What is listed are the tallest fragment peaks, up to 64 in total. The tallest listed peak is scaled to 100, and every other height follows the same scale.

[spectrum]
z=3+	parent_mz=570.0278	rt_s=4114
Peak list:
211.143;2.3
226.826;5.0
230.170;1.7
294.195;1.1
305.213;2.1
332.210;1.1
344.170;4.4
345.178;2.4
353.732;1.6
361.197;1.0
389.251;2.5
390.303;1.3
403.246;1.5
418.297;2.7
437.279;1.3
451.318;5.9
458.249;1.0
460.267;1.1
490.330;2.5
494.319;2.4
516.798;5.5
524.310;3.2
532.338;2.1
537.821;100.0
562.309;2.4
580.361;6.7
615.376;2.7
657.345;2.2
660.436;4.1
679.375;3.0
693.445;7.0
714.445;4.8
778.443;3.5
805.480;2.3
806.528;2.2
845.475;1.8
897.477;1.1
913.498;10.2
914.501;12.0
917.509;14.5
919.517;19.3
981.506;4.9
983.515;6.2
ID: GK[+304.2071]PFAPLLEK[+304.2071] (prob. 85%) / something else (prob. 15%)
Modifications: a TMTpro tag on K2 and a TMTpro tag on K10 | Elemental formula: C69[13C]14H136N14[15N]4O19 | Theoretical neutral mass: 1707.0580 Da | Cleavages seen: 7 of 9 | Precursor neutral mass: 1707.062 Da | Residues the ladder does not order: G1-K2, F4-A5
Fragment ions: 693.445 [y3], 580.361 [y2], 451.318 [y1], 490.330 [b2], 805.480 [b5], 806.528 [y4], 305.213 [cleaved tag], 403.246 [b5 2+], 294.195 [b3 2+]

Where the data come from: Enzyme used for proteolysis: trypsin. Spectra from Orbitrap Fusion Lumos.